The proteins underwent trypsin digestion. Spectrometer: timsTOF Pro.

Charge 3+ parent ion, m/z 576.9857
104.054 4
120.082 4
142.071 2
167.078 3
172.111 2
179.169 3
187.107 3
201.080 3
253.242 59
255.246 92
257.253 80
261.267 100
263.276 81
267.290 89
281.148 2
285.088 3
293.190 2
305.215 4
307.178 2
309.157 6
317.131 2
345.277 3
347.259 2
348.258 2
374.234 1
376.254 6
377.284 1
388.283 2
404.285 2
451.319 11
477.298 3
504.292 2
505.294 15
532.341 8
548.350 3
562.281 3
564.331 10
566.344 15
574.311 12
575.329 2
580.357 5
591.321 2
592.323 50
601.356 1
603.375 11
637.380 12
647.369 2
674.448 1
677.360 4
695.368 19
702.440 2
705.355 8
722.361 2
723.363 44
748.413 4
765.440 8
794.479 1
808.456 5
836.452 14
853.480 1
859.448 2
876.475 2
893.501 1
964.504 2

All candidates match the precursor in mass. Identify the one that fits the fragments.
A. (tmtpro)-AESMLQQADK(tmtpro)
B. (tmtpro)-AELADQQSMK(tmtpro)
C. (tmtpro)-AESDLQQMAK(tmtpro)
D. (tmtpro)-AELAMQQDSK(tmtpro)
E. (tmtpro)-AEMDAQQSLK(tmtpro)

Candidate A. The b and y ions that match come to 12 for A, 4 for B, 5 for C, 4 for D and 4 for E.

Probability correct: 99%
Fragment assignments: [(104.054, "imm(M)"), (305.215, "intact tag"), (348.258, "a1"), (376.254, "b1"), (451.319, "y1"), (477.298, "a2"), (505.294, "b2"), (564.331, "a3"), (566.344, "y2"), (574.311, "b3-H2O"), (592.323, "b3"), (637.380, "y3"), (677.360, "y9^2"), (695.368, "a4"), (705.355, "b4-H2O"), (723.363, "b4"), (748.413, "y4-NH3"), (765.440, "y4"), (808.456, "a5"), (836.452, "b5"), (876.475, "y5-NH3"), (893.501, "y5"), (964.504, "b6")]